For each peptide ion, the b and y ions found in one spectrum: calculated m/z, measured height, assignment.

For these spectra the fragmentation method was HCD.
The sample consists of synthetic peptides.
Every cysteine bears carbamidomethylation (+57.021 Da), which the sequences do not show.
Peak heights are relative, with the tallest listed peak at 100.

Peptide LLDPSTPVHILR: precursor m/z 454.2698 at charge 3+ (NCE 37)
m/z 175.119 | h 15 | ion y1
m/z 227.175 | h 14 | ion b2
m/z 269.677 | h 15 | ion y4++
m/z 288.203 | h 10 | ion y2
m/z 319.211 | h 3 | ion y5++
m/z 342.202 | h 4 | ion b3
m/z 367.737 | h 19 | ion y6++
m/z 401.287 | h 15 | ion y3
m/z 418.261 | h 6 | ion y7++
m/z 510.303 | h 4 | ion y9++
m/z 538.346 | h 34 | ion y4
m/z 637.414 | h 13 | ion y5
m/z 734.467 | h 100 | ion y6
m/z 835.515 | h 16 | ion y7
m/z 922.547 | h 28 | ion y8
m/z 1019.600 | h 4 | ion y9

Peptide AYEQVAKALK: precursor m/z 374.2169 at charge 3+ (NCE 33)
m/z 147.113 | h 90 | ion y1
m/z 230.168 | h 1 | ion y4++
m/z 235.108 | h 18 | ion b2
m/z 260.197 | h 40 | ion y2
m/z 265.687 | h 7 | ion y5++
m/z 315.221 | h 10 | ion y6++
m/z 331.234 | h 78 | ion y3
m/z 364.150 | h 3 | ion b3
m/z 379.250 | h 5 | ion y7++
m/z 443.771 | h 6 | ion y8++
m/z 459.329 | h 45 | ion y4
m/z 492.209 | h 2 | ion b4
m/z 525.303 | h 4 | ion y9++
m/z 530.366 | h 100 | ion y5
m/z 629.434 | h 74 | ion y6
m/z 757.493 | h 23 | ion y7
m/z 790.409 | h 4 | ion b7
m/z 886.536 | h 10 | ion y8

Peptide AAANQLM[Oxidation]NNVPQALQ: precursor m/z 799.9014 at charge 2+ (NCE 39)
m/z 143.081 | h 13 | ion b2
m/z 147.076 | h 100 | ion y1
m/z 214.119 | h 7 | ion b3
m/z 260.160 | h 24 | ion y2
m/z 328.162 | h 12 | ion b4
m/z 331.198 | h 3 | ion y3
m/z 456.220 | h 9 | ion b5
m/z 459.256 | h 2 | ion y4
m/z 556.309 | h 21 | ion y5
m/z 569.304 | h 7 | ion b6
m/z 716.340 | h 4 | ion b7
m/z 830.383 | h 4 | ion b8
m/z 944.425 | h 9 | ion b9
m/z 1043.494 | h 8 | ion b10

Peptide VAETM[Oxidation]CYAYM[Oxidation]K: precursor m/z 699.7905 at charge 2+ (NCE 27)
m/z 147.113 | h 25 | ion y1
m/z 171.113 | h 100 | ion b2
m/z 294.148 | h 46 | ion y2
m/z 300.155 | h 33 | ion b3
m/z 401.203 | h 14 | ion b4
m/z 457.212 | h 57 | ion y3
m/z 499.693 | h 18 | ion y7++
m/z 528.249 | h 56 | ion y4
m/z 548.238 | h 7 | ion b5
m/z 550.216 | h 49 | ion y8++
m/z 614.738 | h 20 | ion y9++
m/z 650.256 | h 31 | ion y10++
m/z 691.312 | h 57 | ion y5
m/z 708.269 | h 4 | ion b6
m/z 851.343 | h 65 | ion y6
m/z 871.332 | h 5 | ion b7
m/z 942.370 | h 8 | ion b8
m/z 998.378 | h 41 | ion y7
m/z 1099.426 | h 58 | ion y8
m/z 1105.433 | h 4 | ion b9
m/z 1228.468 | h 40 | ion y9
m/z 1252.468 | h 3 | ion b10
m/z 1299.505 | h 14 | ion y10

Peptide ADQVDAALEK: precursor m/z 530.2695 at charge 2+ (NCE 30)
m/z 147.113 | h 21 | ion y1
m/z 187.071 | h 33 | ion b2
m/z 276.155 | h 16 | ion y2
m/z 315.130 | h 42 | ion b3
m/z 323.674 | h 1 | ion y6++
m/z 389.239 | h 16 | ion y3
m/z 414.198 | h 5 | ion b4
m/z 437.237 | h 7 | ion y8++
m/z 460.277 | h 18 | ion y4
m/z 494.751 | h 5 | ion y9++
m/z 531.314 | h 25 | ion y5
m/z 646.341 | h 100 | ion y6
m/z 671.299 | h 2 | ion b7
m/z 745.409 | h 74 | ion y7
m/z 873.468 | h 21 | ion y8
m/z 988.495 | h 6 | ion y9

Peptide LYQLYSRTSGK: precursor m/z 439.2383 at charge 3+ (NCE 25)
m/z 147.113 | h 2 | ion y1
m/z 204.134 | h 2 | ion y2
m/z 277.155 | h 15 | ion b2
m/z 291.166 | h 1 | ion y3
m/z 318.177 | h 3 | ion y6++
m/z 392.214 | h 1 | ion y4
m/z 399.709 | h 15 | ion y7++
m/z 405.213 | h 9 | ion b3
m/z 456.251 | h 40 | ion y8++
m/z 520.280 | h 100 | ion y9++
m/z 548.315 | h 1 | ion y5
m/z 585.301 | h 1 | ion b10++
m/z 601.812 | h 89 | ion y10++
m/z 635.347 | h 9 | ion y6
m/z 798.410 | h 21 | ion y7
m/z 911.495 | h 12 | ion y8

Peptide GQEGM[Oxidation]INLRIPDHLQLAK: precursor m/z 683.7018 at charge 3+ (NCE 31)
m/z 147.113 | h 26 | ion y1
m/z 186.087 | h 100 | ion b2
m/z 218.150 | h 18 | ion y2
m/z 315.130 | h 11 | ion b3
m/z 331.234 | h 13 | ion y3
m/z 355.221 | h 4 | ion y6++
m/z 459.293 | h 15 | ion y4
m/z 461.261 | h 10 | ion y8++
m/z 572.377 | h 6 | ion y5
m/z 652.396 | h 5 | ion y11++
m/z 709.436 | h 62 | ion y6
m/z 765.959 | h 29 | ion y13++
m/z 839.477 | h 6 | ion y14++
m/z 867.988 | h 68 | ion y15++
m/z 921.515 | h 23 | ion y8
m/z 932.509 | h 86 | ion y16++

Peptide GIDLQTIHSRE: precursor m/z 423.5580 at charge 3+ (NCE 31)
m/z 171.113 | h 33 | ion b2
m/z 264.630 | h 24 | ion y4++
m/z 286.140 | h 21 | ion b3
m/z 304.162 | h 6 | ion y2
m/z 371.696 | h 8 | ion y6++
m/z 391.194 | h 47 | ion y3
m/z 435.725 | h 13 | ion y7++
m/z 483.256 | h 34 | ion b9++
m/z 492.267 | h 12 | ion y8++
m/z 527.282 | h 21 | ion b5
m/z 528.253 | h 84 | ion y4
m/z 549.781 | h 31 | ion y9++
m/z 641.337 | h 48 | ion y5
m/z 742.384 | h 100 | ion y6
m/z 870.443 | h 45 | ion y7

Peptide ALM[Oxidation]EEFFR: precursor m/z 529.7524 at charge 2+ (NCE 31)
m/z 175.119 | h 17 | ion y1
m/z 185.128 | h 35 | ion b2
m/z 322.187 | h 13 | ion y2
m/z 332.164 | h 13 | ion b3
m/z 437.692 | h 26 | ion y6++
m/z 461.206 | h 2 | ion b4
m/z 469.256 | h 32 | ion y3
m/z 494.234 | h 13 | ion y7++
m/z 598.298 | h 43 | ion y4
m/z 727.341 | h 100 | ion y5
m/z 737.317 | h 7 | ion b6
m/z 874.376 | h 77 | ion y6
m/z 987.460 | h 1 | ion y7

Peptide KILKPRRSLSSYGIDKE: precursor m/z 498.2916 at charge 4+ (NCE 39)
m/z 148.060 | h 100 | ion y1
m/z 242.186 | h 14 | ion b2
m/z 276.155 | h 52 | ion y2
m/z 391.182 | h 24 | ion y3
m/z 496.300 | h 10 | ion b13+++
m/z 561.288 | h 10 | ion y5
m/z 572.337 | h 10 | ion b15+++
m/z 583.660 | h 19 | ion y15+++
m/z 621.355 | h 24 | ion y16+++
m/z 633.904 | h 5 | ion b11++
m/z 743.946 | h 76 | ion b13++
m/z 858.002 | h 19 | ion b15++